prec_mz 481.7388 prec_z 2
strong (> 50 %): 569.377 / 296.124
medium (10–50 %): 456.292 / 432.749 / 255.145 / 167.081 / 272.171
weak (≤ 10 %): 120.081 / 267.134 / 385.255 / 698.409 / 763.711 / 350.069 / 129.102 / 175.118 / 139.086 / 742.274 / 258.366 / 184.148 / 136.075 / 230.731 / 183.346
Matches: {"S[Phospho]PELALPR": "near certain, 99%"}
Modifications: phosphorylation on S1
Elemental formula: C39H68N11O15P
Explained intensity: 75%
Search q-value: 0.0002
Organism: Homo sapiens
Precursor neutral mass: 961.463 Da
Peaks accounted for:
569.377: y5
296.124: b3-H3PO4
456.292: y4
432.749: p-H3PO4^2
255.145: y2-NH3
167.081: b2-H3PO4
272.171: y2
385.255: y3
175.118: y1

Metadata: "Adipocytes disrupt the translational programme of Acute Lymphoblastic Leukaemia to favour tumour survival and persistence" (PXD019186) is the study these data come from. The analysed material came from Homo sapiens. Conditions of this sample: strain: Nalm-6; material: leukaemia cells isolated from co-culture; health: acute lymphoblastic leukaemia; medium: RPMI 1640 with 10% FBS; extract: phosphopeptides (TiO2 enrichment). Enzyme used for proteolysis: trypsin. Mass spectrometer: Q Exactive.